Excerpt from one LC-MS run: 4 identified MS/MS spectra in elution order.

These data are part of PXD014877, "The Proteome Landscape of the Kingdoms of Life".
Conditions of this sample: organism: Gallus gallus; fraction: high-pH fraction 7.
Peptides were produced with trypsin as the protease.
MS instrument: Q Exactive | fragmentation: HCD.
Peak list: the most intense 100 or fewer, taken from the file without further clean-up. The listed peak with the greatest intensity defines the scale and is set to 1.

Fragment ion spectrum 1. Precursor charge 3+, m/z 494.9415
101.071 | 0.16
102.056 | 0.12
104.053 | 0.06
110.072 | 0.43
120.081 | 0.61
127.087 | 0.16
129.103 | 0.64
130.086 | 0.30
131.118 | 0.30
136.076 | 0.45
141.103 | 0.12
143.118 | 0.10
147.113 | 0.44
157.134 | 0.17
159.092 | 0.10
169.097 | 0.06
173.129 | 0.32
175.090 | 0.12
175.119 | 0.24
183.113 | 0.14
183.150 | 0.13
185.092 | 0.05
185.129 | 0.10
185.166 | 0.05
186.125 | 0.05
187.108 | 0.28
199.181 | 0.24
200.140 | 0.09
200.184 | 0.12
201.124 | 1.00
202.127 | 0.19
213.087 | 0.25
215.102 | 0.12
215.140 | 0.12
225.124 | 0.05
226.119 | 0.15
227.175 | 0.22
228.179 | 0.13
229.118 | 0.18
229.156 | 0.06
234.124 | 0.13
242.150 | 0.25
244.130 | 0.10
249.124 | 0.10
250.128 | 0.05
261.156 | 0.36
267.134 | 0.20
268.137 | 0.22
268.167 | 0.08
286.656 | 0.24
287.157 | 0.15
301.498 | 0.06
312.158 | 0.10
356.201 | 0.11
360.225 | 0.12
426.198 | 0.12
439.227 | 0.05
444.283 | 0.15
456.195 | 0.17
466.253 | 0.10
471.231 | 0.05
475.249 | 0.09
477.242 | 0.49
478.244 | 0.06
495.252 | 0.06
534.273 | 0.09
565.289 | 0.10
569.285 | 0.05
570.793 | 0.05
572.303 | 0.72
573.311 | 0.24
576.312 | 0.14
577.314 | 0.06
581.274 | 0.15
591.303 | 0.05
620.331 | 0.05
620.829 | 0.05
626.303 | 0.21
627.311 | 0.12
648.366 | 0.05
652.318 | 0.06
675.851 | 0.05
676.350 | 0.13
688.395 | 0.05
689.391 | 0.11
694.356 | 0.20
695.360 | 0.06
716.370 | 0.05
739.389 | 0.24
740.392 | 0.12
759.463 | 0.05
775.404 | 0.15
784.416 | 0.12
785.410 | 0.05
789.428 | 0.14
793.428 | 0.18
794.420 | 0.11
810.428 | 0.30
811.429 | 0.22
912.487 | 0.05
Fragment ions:
147.113: y1
261.156: y2
534.273: y4
784.416: y6
912.487: y7
570.793: y9++
620.331: y10++
242.150: b2
129.103: y1-H2O
130.086: y1-NH3
244.130: y2-NH3
675.851: y11-NH3++
225.124: b2-NH3
101.071: Q immonium
110.072: H immonium
620.829: y10++ isotope
676.350: y11-NH3++ isotope
Call: LQVDIQHLC(cam)LNK via the M+2 peak
Probability: 90%

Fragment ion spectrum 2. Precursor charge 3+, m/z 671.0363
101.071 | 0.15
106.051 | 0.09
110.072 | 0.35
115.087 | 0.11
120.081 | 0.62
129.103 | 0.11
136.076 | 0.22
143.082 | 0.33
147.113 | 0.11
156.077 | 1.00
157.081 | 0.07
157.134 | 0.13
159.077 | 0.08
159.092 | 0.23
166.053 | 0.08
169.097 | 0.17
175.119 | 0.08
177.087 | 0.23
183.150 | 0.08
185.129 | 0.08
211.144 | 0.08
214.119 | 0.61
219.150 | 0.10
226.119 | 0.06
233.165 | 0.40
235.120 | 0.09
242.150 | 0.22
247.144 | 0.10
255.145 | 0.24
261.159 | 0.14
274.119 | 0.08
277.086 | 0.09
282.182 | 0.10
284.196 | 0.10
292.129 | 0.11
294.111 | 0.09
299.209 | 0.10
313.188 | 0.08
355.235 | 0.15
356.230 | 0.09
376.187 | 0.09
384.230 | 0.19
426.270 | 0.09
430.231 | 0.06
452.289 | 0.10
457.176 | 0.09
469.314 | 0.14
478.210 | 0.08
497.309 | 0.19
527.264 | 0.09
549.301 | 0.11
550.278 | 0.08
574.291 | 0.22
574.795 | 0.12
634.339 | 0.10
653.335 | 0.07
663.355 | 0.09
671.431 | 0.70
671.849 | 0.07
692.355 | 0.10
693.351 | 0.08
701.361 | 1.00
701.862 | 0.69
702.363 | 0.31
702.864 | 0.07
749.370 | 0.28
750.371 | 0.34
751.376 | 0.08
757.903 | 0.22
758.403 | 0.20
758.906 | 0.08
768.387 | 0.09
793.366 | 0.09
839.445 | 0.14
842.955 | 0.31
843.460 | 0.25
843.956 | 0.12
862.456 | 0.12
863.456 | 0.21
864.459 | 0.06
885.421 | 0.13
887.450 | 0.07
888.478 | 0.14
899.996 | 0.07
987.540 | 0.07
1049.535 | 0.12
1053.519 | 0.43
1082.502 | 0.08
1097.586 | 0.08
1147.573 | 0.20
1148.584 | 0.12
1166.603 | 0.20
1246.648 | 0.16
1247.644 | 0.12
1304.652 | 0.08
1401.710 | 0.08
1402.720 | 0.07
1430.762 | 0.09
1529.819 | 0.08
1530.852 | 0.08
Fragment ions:
156.077: y1
255.145: y2
768.387: y7
1304.652: y12
1401.710: y13
701.361: y13++
757.903: y14++
842.955: y16++
143.082: b2
214.119: b3
497.309: b6
692.355: y13-H2O++
115.087: a2
469.314: a6
242.150: int(ALG)
284.196: int(LGL)
313.188: int(AALG)
355.235: int(ALGL)
110.072: H immonium
157.081: y1 isotope
701.862: y13++ isotope
702.363: y13++ 2nd isotope
702.864: y13++ 3rd isotope
758.403: y14++ isotope
758.906: y14++ 2nd isotope
843.460: y16++ isotope
843.956: y16++ 2nd isotope
1402.720: y13 isotope
Call: AAALGLLPPARPDSPSLEVH
Probability: 99%

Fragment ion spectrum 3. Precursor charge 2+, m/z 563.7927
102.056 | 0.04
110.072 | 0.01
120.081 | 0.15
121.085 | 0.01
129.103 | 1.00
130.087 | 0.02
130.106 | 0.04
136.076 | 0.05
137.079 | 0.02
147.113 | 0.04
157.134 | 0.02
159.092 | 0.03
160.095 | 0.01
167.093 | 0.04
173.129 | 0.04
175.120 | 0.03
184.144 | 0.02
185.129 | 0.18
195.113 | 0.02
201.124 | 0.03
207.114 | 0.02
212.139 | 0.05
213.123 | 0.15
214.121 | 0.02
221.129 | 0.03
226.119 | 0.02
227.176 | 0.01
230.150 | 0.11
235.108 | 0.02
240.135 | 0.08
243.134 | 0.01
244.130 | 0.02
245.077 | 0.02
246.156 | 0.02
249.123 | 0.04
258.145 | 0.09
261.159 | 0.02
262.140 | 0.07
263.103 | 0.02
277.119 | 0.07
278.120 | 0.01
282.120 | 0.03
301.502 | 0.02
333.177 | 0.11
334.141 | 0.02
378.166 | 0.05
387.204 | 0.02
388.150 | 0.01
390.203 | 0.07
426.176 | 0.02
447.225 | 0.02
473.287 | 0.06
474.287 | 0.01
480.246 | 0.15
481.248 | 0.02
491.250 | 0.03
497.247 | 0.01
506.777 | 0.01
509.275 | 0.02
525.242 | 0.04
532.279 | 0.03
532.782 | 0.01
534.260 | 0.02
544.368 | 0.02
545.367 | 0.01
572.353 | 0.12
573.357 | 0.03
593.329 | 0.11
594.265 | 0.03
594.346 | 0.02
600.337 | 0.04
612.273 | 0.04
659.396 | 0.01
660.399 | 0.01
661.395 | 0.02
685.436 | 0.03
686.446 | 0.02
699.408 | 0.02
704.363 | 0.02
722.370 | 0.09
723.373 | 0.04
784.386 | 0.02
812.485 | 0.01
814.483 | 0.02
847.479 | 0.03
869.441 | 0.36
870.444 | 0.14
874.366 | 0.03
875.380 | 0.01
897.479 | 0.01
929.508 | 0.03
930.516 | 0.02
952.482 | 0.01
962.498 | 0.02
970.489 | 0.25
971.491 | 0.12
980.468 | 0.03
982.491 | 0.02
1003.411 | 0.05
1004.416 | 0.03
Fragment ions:
147.113: y1
262.140: y2
333.177: y3
480.246: y4
593.329: y5
722.370: y6
869.441: y7
970.489: y8
258.145: b2
534.260: b4
980.468: b8
130.087: y1-NH3
244.130: y2-H2O
704.363: y6-H2O
952.482: y8-H2O
240.135: b2-H2O
387.204: b3-H2O
129.103: a1
230.150: a2
221.129: int(TF-CO)
243.134: int(EL)
249.123: int(TF)
261.159: int(LF)
277.119: int(FE)
334.141: int(FAD)
378.166: int(TFE)
390.203: int(FEL)
447.225: int(LFAD)
491.250: int(TFEL)
102.056: E immonium
120.081: F immonium
121.085: F immonium isotope
130.106: a1 isotope
278.120: int(FE) isotope
481.248: y4 isotope
723.373: y6 isotope
870.444: y7 isotope
971.491: y8 isotope
Call: (cam)-VTFELFADK
Probability: 85%

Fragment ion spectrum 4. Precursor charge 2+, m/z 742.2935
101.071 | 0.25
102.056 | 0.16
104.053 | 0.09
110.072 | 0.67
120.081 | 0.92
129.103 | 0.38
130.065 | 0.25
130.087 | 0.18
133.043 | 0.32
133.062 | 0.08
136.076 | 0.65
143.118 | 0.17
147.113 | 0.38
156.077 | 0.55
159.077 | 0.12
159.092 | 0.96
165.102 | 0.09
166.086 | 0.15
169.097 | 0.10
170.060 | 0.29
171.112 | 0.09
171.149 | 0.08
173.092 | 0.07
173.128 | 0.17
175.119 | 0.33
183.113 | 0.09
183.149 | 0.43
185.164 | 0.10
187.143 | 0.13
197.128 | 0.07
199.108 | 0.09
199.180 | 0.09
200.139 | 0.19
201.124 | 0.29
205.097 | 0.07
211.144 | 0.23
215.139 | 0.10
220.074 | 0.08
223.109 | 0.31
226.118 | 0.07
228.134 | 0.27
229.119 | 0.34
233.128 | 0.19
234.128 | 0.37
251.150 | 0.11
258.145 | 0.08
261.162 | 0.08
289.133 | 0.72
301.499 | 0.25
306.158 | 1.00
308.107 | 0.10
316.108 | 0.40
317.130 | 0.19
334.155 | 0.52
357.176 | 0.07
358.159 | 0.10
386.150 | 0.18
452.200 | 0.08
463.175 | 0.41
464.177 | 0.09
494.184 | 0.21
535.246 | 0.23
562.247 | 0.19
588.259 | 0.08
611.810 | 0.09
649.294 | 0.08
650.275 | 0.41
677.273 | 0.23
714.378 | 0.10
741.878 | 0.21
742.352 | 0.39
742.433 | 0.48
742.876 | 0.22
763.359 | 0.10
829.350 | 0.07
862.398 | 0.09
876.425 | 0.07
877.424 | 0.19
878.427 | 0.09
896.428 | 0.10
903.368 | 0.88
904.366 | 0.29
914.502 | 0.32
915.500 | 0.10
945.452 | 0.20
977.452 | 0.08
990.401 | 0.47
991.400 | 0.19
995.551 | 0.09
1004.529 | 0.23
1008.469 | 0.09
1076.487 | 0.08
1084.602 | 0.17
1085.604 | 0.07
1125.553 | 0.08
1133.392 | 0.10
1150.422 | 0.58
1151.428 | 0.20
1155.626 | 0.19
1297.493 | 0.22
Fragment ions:
156.077: y1
316.108: y2
463.175: y3
562.247: y4
677.273: y5
903.368: y7
990.401: y8
1150.422: y9
1297.493: y10
334.155: b2
494.184: b3
306.158: a2
102.056: E immonium
110.072: H immonium
120.081: F immonium
133.043: C(cam) immonium
159.092: W immonium
464.177: y3 isotope
904.366: y7 isotope
991.400: y8 isotope
1151.428: y9 isotope
Call: WFC(cam)SPEDVFC(cam)H
Probability: 99%